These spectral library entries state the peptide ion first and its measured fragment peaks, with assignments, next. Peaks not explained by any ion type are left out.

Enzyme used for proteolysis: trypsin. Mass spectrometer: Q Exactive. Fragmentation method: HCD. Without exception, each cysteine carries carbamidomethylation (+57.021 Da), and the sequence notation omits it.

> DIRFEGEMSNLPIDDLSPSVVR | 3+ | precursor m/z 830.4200
peak(175.119, 7) [y1]
peak(183.149, 27) [int. LP-CO]
peak(185.092, 2) [int. SP]
peak(200.139, 2) [int. NL-CO]
peak(201.123, 7) [a2]
peak(202.082, 6) [int. SN]
peak(211.144, 13) [int. LP]
peak(228.134, 5) [int. NL]
peak(229.118, 5) [b2]
peak(257.161, 4) [y2-NH3]
peak(274.188, 4) [y2]
peak(326.171, 23) [int. PID]
peak(333.123, 4) [int. MSN]
peak(344.145, 4) [int. IDD]
peak(424.200, 2) [b7 2+]
peak(439.255, 2) [int. LPID]
peak(441.199, 21) [int. PIDD]
peak(460.289, 3) [y4]
peak(533.239, 2) [b9 2+]
peak(533.739, 2) [b9 2+ isotope]
peak(554.284, 9) [int. PIDDL]
peak(557.341, 37) [y5]
peak(590.323, 4) [y11-H2O 2+]
peak(599.327, 21) [y11 2+]
peak(638.290, 2) [b11-NH3 2+]
peak(641.314, 4) [int. PIDDLS]
peak(644.373, 44) [y6]
peak(646.801, 14) [b11 2+]
peak(661.330, 11) [b5]
peak(757.456, 32) [y7]
peak(819.399, 2) [a7]
peak(847.395, 36) [b7]
peak(872.485, 21) [y8]
peak(950.441, 3) [a8]
peak(969.494, 2) [y9-H2O]
peak(978.435, 11) [b8]
peak(987.510, 46) [y9]
peak(1047.459, 8) [b9-H2O]
peak(1065.470, 9) [b9]
peak(1100.596, 16) [y10]
peak(1151.514, 9) [a10]
peak(1179.512, 54) [b10]
peak(1179.635, 6) [y11-H2O]
peak(1197.648, 100) [y11]
peak(1264.601, 35) [a11]
peak(1292.593, 29) [b11]
ID confidence: almost certain, 99%